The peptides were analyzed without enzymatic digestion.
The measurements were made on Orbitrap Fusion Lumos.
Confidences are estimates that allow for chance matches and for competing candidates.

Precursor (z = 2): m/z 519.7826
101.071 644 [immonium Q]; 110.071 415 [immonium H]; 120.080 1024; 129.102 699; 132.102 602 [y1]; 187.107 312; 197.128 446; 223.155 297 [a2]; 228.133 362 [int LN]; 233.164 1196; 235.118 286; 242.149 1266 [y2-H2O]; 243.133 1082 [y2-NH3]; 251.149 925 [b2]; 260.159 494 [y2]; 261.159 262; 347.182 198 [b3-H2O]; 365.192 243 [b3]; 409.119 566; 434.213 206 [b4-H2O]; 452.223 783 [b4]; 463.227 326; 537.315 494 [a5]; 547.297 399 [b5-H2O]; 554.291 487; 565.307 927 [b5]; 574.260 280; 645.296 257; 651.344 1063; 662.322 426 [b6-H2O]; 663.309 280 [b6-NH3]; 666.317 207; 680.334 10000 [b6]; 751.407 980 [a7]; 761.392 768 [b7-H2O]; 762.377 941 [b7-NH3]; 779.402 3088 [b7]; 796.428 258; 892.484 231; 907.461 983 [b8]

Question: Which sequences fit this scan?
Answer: HLNSLDVQL, 99%

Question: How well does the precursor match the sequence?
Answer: Using the theoretical m/z of 519.7826, one obtains an error of +0.1 ppm.

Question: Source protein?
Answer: Dedicator of cytokinesis protein 8 (DOCK8, Q8NF50, Homo sapiens), residues 71 to 79.